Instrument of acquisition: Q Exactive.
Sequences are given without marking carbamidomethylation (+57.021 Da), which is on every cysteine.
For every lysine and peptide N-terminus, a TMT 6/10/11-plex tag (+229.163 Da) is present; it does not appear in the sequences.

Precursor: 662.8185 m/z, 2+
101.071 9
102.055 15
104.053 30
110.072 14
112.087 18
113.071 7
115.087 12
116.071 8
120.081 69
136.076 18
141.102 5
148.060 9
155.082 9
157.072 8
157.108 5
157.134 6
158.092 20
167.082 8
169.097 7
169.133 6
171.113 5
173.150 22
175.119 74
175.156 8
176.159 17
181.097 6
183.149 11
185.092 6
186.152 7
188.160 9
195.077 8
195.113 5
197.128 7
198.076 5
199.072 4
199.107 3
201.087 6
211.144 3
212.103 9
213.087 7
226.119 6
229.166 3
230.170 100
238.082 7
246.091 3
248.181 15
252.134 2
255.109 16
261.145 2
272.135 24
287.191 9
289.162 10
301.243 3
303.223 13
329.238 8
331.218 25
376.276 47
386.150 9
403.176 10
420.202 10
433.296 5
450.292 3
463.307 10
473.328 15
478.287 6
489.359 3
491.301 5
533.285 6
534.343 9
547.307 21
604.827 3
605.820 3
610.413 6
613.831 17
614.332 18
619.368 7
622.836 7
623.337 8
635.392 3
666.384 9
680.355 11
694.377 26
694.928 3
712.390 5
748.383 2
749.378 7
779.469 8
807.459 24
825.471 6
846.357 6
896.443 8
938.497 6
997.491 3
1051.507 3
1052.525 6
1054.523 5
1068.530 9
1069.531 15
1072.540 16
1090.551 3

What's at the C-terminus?
The residue is arginine (R).

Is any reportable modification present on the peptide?
The answer is yes: phosphorylation on S3.

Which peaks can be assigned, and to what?
104.053 immonium M, 112.087 immonium R-NH3, 120.081 immonium F, 157.108 y1-H2O, 158.092 y1-NH3, 175.119 y1, 230.170 intact tag, 272.135 y2-NH3, 289.162 y2, 303.223 a1, 331.218 b1, 403.176 y3-NH3, 420.202 y3, 450.292 a2, 478.287 b2, 533.285 y4, 547.307 b3-H3PO4, 613.831 parent-H3PO4²⁺, 614.332 parent-H3PO4²⁺ M+1, 680.355 y5, 694.377 b4-H3PO4, 749.378 y6-H3PO4, 807.459 b5-H3PO4, 896.443 y7-H3PO4, 938.497 b6-H3PO4

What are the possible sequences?
TFS[Phospho]FLMNR - very strong, 99%